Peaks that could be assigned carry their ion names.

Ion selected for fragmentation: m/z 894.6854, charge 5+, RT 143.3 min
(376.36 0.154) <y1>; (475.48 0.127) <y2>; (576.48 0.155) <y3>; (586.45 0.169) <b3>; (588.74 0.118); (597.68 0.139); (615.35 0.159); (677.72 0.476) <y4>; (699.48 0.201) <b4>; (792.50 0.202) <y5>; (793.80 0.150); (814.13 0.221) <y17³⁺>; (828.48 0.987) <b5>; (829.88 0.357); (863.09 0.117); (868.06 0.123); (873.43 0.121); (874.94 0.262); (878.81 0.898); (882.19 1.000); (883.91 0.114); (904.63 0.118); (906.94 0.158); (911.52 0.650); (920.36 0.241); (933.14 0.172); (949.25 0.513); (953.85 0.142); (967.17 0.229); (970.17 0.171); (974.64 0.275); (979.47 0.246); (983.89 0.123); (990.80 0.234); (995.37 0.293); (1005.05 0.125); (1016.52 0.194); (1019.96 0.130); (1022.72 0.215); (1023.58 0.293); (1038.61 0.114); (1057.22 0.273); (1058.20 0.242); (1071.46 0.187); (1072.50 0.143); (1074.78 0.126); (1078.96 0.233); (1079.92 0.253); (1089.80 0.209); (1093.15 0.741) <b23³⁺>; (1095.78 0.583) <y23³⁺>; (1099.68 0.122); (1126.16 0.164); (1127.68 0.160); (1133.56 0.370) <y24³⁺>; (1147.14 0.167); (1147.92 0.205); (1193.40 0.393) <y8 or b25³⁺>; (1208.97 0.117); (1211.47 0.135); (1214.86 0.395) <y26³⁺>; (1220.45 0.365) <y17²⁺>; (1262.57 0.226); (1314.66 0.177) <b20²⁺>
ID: (+229.16)-EQVLEPM(+15.99)LNGTDK(+229.16)TPALISDYK(+229.16)EYHTDTTVK(+229.16) (very high)
Elemental formula: C187[13C]16H326N42[15N]4O63S
Calculated mass: 4468.3859 Da
Precursor error: +1.1 ppm
Bonds covered: 13 of 30
Taxon: Homo sapiens

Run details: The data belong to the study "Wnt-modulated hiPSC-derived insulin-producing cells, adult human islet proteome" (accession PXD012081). The biological source of the sample is Homo sapiens. Experimental condition: run type: fraction series; material: hiPSC-derived pancreatic endocrine cells and adult pancreatic islets (mixed in TMT pool); extract: basic pH reversed-phase peptide fraction. The peptides result from digestion with trypsin. Spectra from Orbitrap Fusion, fragmentation method CID. The fragment scans are low resolution (about ±0.5 m/z).